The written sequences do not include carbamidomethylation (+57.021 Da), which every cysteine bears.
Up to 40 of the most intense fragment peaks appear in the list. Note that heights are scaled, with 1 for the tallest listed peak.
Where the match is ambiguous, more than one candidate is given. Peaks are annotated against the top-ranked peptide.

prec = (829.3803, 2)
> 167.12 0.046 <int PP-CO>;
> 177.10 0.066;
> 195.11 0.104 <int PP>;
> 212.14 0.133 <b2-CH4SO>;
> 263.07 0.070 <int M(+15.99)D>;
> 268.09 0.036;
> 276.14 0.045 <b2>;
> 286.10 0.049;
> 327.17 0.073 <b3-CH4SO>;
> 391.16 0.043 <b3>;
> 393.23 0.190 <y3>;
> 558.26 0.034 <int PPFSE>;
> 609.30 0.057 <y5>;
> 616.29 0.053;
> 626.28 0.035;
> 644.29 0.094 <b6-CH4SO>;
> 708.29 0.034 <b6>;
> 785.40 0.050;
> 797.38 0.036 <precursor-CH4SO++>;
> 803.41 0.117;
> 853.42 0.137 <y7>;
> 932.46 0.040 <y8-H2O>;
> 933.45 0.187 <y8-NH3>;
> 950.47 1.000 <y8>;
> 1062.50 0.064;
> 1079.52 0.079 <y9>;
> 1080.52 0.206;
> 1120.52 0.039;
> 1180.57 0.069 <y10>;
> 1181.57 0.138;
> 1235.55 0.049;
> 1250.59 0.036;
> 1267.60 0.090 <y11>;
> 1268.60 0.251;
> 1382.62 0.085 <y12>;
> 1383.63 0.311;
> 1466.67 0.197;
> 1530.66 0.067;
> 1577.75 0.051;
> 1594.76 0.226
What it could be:
1. KM(+15.99)DSTEPPFSEARF (prob. 99%)
Mods: oxidation on M2
Monoisotopic mass: 1656.7454 Da
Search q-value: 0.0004
Protein's organism: Caenorhabditis elegans
Precursor neutral mass: 1656.746 Da
Specificity: one end was not made by the enzyme
Stretches of unproven order: K1-M2, P8-F9, S10-E11, A12-F14

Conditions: The sample was prepared from Caenorhabditis elegans. The digesting enzyme was chymotrypsin.